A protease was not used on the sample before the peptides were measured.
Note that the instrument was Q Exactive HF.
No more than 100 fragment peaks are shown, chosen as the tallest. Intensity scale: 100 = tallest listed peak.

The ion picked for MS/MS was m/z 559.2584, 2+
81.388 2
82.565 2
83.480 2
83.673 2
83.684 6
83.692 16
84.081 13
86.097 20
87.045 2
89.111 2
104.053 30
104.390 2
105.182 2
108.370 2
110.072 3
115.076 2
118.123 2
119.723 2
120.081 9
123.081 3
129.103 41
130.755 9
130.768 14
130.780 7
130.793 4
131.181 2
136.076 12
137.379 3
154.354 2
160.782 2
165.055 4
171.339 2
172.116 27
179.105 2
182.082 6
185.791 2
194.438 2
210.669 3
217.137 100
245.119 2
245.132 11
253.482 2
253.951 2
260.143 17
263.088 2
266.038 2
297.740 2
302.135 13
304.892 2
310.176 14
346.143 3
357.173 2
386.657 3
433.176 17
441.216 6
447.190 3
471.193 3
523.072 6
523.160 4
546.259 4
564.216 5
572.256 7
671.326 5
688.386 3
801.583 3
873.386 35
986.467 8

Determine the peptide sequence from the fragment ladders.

Precursor: m/z 559.2584; charge: 2+; neutral mass: 1116.502 Da.

For the y series, read from the C-terminus and start from water plus a proton (19.018):
y1 182.082: +163.064 = Y
y2 310.176: +128.094 = K
y3 441.216: +131.040 = M
y4 572.256: +131.040 = M
y5 671.326: +99.070 = V
y7 873.386: +202.060 = possibly A + M, or C + V, or D + S
y8 986.467: +113.081 = L/I
From the last y ion up to MH+: 131.04 = M

With a proton (1.007) as the starting point, the b ladder from the N-terminus reads:
b2 245.132: +244.125 = possibly F + P, or L/I + M
b4 447.190: +202.058 = possibly A + M, or C + V, or D + S
b5 546.259: +99.069 = V

These steps get as far as ML<202.058>VMMKY, leaving the gaps open. Read L as L or I.

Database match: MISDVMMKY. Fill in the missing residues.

202.058 = SD (calculated 202.059)
The peptide's calculated mass is 1116.502 Da.

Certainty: secure
Peak annotations: {"a2": 217.137, "y7": 873.386, "imm(M)": 104.053, "imm(L/I)": 86.097, "internal SDVM": 433.176, "internal MK": 260.143, "y2": 310.176, "internal SDV": 302.135, "imm(K-17)": 84.081, "imm(Y)": 136.076, "b2": 245.132, "y8": 986.467, "y4": 572.256, "y1": 182.082, "y3": 441.216, "y5": 671.326, "b5": 546.259, "internal DVM": 346.143, "b4": 447.190, "internal MM": 263.088}